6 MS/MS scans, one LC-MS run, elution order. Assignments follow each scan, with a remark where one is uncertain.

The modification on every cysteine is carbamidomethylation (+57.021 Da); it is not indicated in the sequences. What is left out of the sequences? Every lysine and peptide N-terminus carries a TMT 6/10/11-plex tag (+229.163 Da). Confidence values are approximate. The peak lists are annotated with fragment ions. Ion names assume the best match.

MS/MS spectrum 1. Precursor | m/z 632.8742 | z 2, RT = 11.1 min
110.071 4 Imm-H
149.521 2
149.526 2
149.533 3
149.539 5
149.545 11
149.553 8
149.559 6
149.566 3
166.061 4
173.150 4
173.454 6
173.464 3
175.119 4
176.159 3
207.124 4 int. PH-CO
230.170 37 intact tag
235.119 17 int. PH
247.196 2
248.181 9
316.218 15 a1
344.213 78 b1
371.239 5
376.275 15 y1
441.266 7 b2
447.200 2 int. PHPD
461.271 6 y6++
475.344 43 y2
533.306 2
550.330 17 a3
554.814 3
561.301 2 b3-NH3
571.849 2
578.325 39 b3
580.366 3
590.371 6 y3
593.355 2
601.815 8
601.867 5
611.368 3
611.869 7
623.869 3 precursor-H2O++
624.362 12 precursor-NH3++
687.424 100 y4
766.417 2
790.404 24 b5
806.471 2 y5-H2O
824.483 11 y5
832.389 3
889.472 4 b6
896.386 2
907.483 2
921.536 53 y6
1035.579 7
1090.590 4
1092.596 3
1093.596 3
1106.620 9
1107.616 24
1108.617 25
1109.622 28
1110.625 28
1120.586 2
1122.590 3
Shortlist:
- NPHPDVK: almost certain
Molecular formula: C51[13C]8H95N13[15N]2O15
Calculated monoisotopic mass: 1263.7341 Da

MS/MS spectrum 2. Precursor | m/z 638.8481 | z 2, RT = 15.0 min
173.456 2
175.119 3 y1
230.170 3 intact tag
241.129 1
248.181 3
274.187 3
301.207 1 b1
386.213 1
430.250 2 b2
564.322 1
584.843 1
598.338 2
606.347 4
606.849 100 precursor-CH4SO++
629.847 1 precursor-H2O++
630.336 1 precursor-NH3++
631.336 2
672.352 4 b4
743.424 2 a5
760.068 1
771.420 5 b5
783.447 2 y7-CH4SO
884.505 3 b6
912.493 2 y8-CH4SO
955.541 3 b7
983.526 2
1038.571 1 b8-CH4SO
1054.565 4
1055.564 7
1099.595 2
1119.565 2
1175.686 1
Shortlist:
- AENQVLAM[+15.9949]R: highly likely
Molecular formula: C50[13C]4H94N15[15N]O17S
Calculated monoisotopic mass: 1275.6808 Da

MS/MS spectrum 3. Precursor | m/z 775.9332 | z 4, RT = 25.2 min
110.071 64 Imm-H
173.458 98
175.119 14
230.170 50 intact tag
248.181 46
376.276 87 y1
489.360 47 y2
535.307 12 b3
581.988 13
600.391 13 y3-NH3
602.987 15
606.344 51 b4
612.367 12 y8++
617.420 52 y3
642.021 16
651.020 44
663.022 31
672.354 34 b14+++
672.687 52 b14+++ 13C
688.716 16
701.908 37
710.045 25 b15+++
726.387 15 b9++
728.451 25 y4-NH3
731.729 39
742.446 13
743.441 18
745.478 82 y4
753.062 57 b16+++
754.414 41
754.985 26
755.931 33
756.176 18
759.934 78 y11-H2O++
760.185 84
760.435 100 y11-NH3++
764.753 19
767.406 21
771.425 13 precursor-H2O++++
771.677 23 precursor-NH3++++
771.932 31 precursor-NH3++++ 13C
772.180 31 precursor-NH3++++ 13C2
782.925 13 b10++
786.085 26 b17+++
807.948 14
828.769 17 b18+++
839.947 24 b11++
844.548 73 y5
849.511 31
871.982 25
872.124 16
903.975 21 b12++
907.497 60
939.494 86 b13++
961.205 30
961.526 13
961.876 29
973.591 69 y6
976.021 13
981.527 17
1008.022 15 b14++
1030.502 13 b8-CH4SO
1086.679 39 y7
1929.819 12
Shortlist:
- ASFAPM[+15.9949]EDKLNQAHLEVQQLK: almost certain
Molecular formula: C129[13C]12H229N32[15N]3O40S
Calculated monoisotopic mass: 3099.6995 Da

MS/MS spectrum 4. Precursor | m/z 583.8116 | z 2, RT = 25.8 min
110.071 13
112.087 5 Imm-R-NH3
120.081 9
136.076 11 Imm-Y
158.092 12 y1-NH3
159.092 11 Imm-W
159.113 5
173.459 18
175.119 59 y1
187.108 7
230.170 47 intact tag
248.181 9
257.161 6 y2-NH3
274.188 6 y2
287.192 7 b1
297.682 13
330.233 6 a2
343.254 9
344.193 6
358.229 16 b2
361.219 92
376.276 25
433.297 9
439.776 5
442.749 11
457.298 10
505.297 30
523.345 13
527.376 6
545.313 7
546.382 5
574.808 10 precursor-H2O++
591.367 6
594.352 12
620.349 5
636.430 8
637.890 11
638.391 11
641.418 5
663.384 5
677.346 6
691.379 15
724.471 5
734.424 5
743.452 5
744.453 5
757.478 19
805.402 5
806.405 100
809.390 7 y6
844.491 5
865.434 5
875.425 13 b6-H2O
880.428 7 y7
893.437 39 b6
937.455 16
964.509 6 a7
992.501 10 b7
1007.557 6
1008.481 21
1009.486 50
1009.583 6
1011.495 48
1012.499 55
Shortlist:
- GAYEWGVR: more likely than not

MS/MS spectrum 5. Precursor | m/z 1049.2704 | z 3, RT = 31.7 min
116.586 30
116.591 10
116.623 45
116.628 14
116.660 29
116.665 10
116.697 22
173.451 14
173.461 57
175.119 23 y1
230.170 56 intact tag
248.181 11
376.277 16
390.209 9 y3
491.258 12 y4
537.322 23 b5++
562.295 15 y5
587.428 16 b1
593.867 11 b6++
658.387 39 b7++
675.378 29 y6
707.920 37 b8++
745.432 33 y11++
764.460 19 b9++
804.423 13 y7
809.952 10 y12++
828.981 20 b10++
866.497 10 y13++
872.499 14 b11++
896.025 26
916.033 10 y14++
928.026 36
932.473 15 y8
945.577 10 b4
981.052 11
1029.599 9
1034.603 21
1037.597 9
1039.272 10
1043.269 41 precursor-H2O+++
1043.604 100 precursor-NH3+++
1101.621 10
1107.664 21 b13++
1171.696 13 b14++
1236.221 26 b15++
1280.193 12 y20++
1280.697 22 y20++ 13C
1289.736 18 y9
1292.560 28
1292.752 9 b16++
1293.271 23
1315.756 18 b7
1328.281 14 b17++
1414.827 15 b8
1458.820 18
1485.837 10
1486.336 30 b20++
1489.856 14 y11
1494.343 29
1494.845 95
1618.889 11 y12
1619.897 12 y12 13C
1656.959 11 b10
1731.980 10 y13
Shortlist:
- KTQEQLEVLESLKQELATSQR: almost certain
Molecular formula: C128[13C]12H240N33[15N]3O44
Calculated monoisotopic mass: 3144.7963 Da

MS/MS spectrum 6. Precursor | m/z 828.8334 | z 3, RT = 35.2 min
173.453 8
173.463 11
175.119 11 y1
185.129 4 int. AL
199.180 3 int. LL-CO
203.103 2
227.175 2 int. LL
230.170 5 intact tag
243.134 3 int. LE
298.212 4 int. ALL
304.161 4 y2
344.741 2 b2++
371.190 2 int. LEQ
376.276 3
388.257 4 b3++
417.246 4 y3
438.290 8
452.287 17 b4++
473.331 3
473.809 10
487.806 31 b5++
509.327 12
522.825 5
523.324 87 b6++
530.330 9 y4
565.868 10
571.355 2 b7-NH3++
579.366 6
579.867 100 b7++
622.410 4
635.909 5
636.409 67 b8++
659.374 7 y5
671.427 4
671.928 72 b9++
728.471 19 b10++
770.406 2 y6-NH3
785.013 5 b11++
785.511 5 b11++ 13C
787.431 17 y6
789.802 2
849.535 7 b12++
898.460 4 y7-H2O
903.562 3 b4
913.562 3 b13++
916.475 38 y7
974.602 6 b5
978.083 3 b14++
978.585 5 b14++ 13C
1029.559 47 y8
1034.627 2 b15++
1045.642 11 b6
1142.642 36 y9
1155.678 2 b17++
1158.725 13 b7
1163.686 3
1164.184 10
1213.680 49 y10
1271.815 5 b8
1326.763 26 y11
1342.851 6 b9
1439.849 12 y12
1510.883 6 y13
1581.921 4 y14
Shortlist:
- KTSQAALLALLEQELIER: almost certain
Molecular formula: C105[13C]8H196N26[15N]2O33
Calculated monoisotopic mass: 2483.4729 Da

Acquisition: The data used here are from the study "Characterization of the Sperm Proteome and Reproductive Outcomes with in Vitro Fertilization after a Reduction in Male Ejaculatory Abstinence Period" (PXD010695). Sample origin: Homo sapiens. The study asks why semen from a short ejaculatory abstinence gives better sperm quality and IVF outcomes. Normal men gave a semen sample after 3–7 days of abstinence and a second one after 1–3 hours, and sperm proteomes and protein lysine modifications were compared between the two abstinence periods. Conditions of this sample: material: sperm from semen; clinical group: normal. Digestion of the proteins employed trypsin. Which instrument and fragmentation? Orbitrap Fusion and HCD.